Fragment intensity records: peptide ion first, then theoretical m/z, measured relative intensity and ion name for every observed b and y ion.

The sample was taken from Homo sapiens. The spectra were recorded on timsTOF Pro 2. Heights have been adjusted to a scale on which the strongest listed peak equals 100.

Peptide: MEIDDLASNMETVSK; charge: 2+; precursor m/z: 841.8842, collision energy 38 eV
966.456 = 100 <y(9)> / 374.174 = 75 <b(3)> /
604.228 = 63 <b(5)> / 1309.594 = 56 <y(12)> /
434.261 = 55 <y(4)> / 895.419 = 47 <y(8)> /
1194.567 = 45 <y(11)> / 808.387 = 42 <y(7)> /
333.213 = 42 <y(3)> / 234.145 = 41 <y(2)> /
563.304 = 40 <y(5)> / 489.201 = 38 <b(4)> /
1079.540 = 35 <y(10)> / 261.090 = 35 <b(2)> /
694.344 = 35 <y(6)> / 788.349 = 34 <b(7)> /
875.382 = 31 <b(8)> / 717.312 = 30 <b(6)> /
1422.678 = 27 <y(13)> / 1350.555 = 14 <b(12)> /
1449.624 = 13 <b(13)> / 1120.465 = 9 <b(10)>

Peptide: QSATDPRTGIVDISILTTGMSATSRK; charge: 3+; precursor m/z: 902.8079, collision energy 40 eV
520.264 = 100 <y(10)(2+)> / 469.740 = 66 <y(9)(2+)> /
419.216 = 66 <y(8)(2+)> / 1029.530 = 56 <b(20)(2+)> /
840.453 = 52 <y(16)(2+)> / 676.864 = 51 <y(13)(2+)> /
884.976 = 48 <b(17)(2+)> / 390.246 = 45 <y(3)> /
857.411 = 45 <b(8)> / 649.363 = 44 <y(6)> /
1152.604 = 44 <y(11)> / 491.294 = 41 <y(4)> /
733.406 = 38 <y(14)(2+)> / 1102.607 = 33 <y(21)(2+)> /
1265.688 = 31 <y(12)> / 1554.812 = 29 <b(15)> /
1039.520 = 29 <y(10)> / 721.368 = 28 <b(14)(2+)> /
780.403 = 28 <y(7)> / 1352.720 = 28 <y(13)> /
938.472 = 27 <y(9)> / 633.348 = 26 <y(12)(2+)> /
834.452 = 26 <b(16)(2+)> / 837.425 = 17 <y(8)> /
303.214 = 9 <y(2)> / 576.806 = 5 <y(11)(2+)>

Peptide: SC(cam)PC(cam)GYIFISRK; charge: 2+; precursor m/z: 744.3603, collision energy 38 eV
1240.651 = 100 <y(10)> / 725.238 = 80 <b(6)> /
650.398 = 55 <y(5)> / 983.567 = 50 <y(8)> /
390.246 = 44 <y(3)> / 248.070 = 44 <b(2)> /
345.123 = 41 <b(3)> / 1185.507 = 38 <b(10)> /
985.391 = 36 <b(8)> / 1143.598 = 29 <y(9)> /
838.322 = 28 <b(7)> / 503.330 = 27 <y(4)> /
763.482 = 27 <y(6)> / 926.546 = 13 <y(7)>

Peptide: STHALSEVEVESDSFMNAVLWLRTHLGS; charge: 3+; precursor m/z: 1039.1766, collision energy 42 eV
923.967 = 100 <y(16)(2+)> / 510.267 = 98 <b(5)> /
1360.173 = 78 <y(24)(2+)> / 1017.460 = 76 <b(19)(2+)> /
783.447 = 75 <y(7)> / 822.938 = 73 <y(14)(2+)> /
1032.004 = 71 <y(18)(2+)> / 597.299 = 69 <b(6)> /
683.883 = 68 <y(12)(2+)> / 514.262 = 66 <y(5)> /
726.342 = 65 <b(7)> / 967.483 = 64 <y(17)(2+)> /
1146.060 = 64 <y(20)(2+)> / 397.183 = 63 <b(4)> /
326.146 = 56 <b(3)> / 1260.115 = 50 <y(22)(2+)> /
1395.692 = 49 <y(25)(2+)> / 825.410 = 48 <b(8)> /
1082.611 = 47 <y(9)> / 1301.634 = 47 <b(23)(2+)> /
1303.631 = 47 <y(23)(2+)> / 1195.594 = 46 <y(21)(2+)> /
1181.679 = 44 <y(10)> / 954.453 = 44 <b(9)> /
969.526 = 44 <y(8)> / 1223.583 = 37 <b(22)(2+)> /
736.331 = 36 <b(14)(2+)> / 1471.655 = 35 <b(14)> /
1182.564 = 35 <b(11)> / 1053.521 = 29 <b(10)> /
670.363 = 25 <y(6)> / 1081.539 = 25 <y(19)(2+)>

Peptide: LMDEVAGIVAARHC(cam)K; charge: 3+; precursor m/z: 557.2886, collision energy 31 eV
541.798 = 100 <y(10)(2+)> / 778.887 = 92 <y(14)(2+)> /
713.367 = 84 <y(13)(2+)> / 742.378 = 69 <y(6)> /
371.693 = 57 <y(6)(2+)> / 591.332 = 56 <y(11)(2+)> /
655.854 = 51 <y(12)(2+)> / 841.446 = 50 <y(7)> /
245.132 = 49 <b(2)> / 506.279 = 49 <y(9)(2+)> /
1011.552 = 48 <y(9)> / 307.143 = 46 <y(2)> /
444.202 = 44 <y(3)> / 671.341 = 44 <y(5)> /
477.769 = 42 <y(8)(2+)> / 360.159 = 41 <b(3)> /
716.328 = 40 <b(7)> / 1082.589 = 35 <y(10)> /
489.201 = 35 <b(4)> / 659.307 = 34 <b(6)> /
600.303 = 30 <y(4)> / 421.227 = 29 <y(7)(2+)> /
829.412 = 27 <b(8)> / 954.530 = 26 <y(8)> /
1310.700 = 19 <y(12)>

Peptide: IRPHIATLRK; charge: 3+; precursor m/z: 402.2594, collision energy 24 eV
504.304 = 100 <b(4)> / 344.716 = 75 <b(6)(2+)> /
252.656 = 72 <b(4)(2+)> / 588.383 = 62 <y(5)> /
517.346 = 48 <y(4)> / 416.298 = 32 <y(3)> /
688.425 = 22 <b(6)> / 701.467 = 11 <y(6)>

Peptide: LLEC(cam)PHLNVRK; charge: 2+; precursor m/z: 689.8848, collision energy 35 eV
863.521 = 100 <y(7)> / 863.444 = 79 <b(7)> /
402.282 = 72 <y(3)> / 613.301 = 63 <b(5)> /
629.409 = 56 <y(5)> / 356.218 = 51 <b(3)> /
516.325 = 48 <y(4)> / 1023.552 = 48 <y(8)> /
1152.594 = 36 <y(9)> / 766.468 = 35 <y(6)> /
1076.556 = 30 <b(9)> / 516.249 = 26 <b(4)>

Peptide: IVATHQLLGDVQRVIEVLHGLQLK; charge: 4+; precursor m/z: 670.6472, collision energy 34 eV
695.420 = 100 <y(6)> / 959.068 = 83 <y(17)(2+)> /
638.356 = 80 <b(12)(2+)> / 518.811 = 78 <y(9)(2+)> /
501.340 = 66 <y(4)> / 887.005 = 64 <b(16)(2+)> /
1048.579 = 57 <b(10)> / 936.539 = 53 <b(17)(2+)> /
765.941 = 52 <b(14)(2+)> / 933.552 = 51 <b(9)> /
808.504 = 50 <y(7)> / 558.361 = 45 <y(5)> /
1015.610 = 43 <y(18)(2+)> / 650.362 = 39 <b(6)> /
907.572 = 27 <y(8)> / 348.214 = 7 <y(6)(2+)>

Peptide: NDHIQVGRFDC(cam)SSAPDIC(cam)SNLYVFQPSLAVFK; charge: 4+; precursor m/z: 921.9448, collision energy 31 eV
649.861 = 100 <y(11)(2+)> / 761.456 = 76 <y(7)> /
294.181 = 61 <y(2)> / 956.934 = 46 <b(17)(2+)> /
1275.560 = 44 <b(22)(2+)> / 1137.487 = 41 <b(20)(2+)> /
889.514 = 38 <y(8)> / 1036.949 = 37 <b(18)(2+)> /
1194.029 = 32 <b(21)(2+)> / 1036.583 = 30 <y(9)> /
664.403 = 27 <y(6)> / 1135.651 = 24 <y(10)> /
1298.714 = 17 <y(11)> / 464.287 = 15 <y(4)>

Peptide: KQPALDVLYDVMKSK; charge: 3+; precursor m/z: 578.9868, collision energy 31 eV
870.439 = 100 <y(7)> / 752.430 = 100 <b(7)> /
653.362 = 98 <b(6)> / 707.376 = 65 <y(6)> /
376.719 = 58 <b(7)(2+)> / 691.373 = 57 <y(12)(2+)> /
435.723 = 52 <y(7)(2+)> / 493.280 = 52 <y(4)> /
492.265 = 50 <y(8)(2+)> / 803.929 = 48 <y(14)(2+)> /
739.900 = 48 <y(13)(2+)> / 794.924 = 47 <b(14)(2+)> /
541.799 = 46 <y(9)(2+)> / 425.251 = 43 <b(4)> /
1028.578 = 42 <b(9)> / 592.349 = 32 <y(5)> /
1197.618 = 31 <y(10)> / 1310.702 = 31 <y(11)> /
865.514 = 29 <b(8)> / 362.240 = 27 <y(3)> /
1082.591 = 24 <y(9)> / 538.335 = 21 <b(5)> /
1381.740 = 21 <y(12)> / 983.523 = 19 <y(8)> /
599.313 = 10 <y(10)(2+)>

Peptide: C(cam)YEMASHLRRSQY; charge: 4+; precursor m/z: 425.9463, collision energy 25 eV
559.297 = 100 <y(9)(2+)> / 523.778 = 43 <y(8)(2+)> /
453.144 = 36 <b(3)> / 624.817 = 30 <y(10)(2+)> /
689.338 = 28 <y(11)(2+)> / 480.262 = 27 <y(7)(2+)> /
742.253 = 15 <b(6)> / 574.752 = 14 <b(9)(2+)> /
324.101 = 13 <b(2)> / 411.733 = 12 <y(6)(2+)> /
553.273 = 10 <y(4)> / 355.191 = 8 <y(5)(2+)> /
822.458 = 8 <y(6)> / 655.221 = 5 <b(5)> /
584.184 = 5 <b(4)>